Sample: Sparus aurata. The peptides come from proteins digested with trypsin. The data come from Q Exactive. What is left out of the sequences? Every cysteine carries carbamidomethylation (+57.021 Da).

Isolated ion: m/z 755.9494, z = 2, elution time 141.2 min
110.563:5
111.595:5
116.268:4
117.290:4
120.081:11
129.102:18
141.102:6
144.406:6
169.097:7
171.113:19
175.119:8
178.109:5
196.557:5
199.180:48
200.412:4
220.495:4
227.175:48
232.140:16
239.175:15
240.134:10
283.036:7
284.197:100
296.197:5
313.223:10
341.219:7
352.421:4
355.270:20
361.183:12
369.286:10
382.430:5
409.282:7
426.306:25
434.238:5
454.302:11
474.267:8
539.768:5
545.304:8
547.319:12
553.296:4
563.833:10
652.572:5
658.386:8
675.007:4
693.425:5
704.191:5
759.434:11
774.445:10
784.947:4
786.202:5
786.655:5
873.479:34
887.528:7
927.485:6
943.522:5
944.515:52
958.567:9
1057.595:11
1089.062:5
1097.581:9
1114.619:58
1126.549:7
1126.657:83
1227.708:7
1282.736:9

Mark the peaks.
- y1 +R, 175.119
- y2 +G, 232.140
- y3 +E, 361.183
- y4 +I, 474.267
- y5 +A, 545.304
- y6 +L, 658.386
- y7 +T, 759.434
- y8 +N, 873.479
- y9 +A, 944.515
- y10 +L, 1057.595
- y11 +G, 1114.619
- y12 +L, 1227.708
- b2 +LG, 171.113
- b3 +L, 284.197
- b5 +LG, 454.302
- y9-NH3, 927.485
- a5, 426.306
- int. GLLG, 341.219

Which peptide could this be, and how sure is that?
{"LGLLGLANTLAIEGR": "secure"}
Probably mixed in: LIGVPAALNLITTGR, charge 2, m/z 754.96; its peaks: b2 227.175, y4 434.238, y5 547.319, y7 774.445, y8 887.528, y9 958.567, y11 1126.657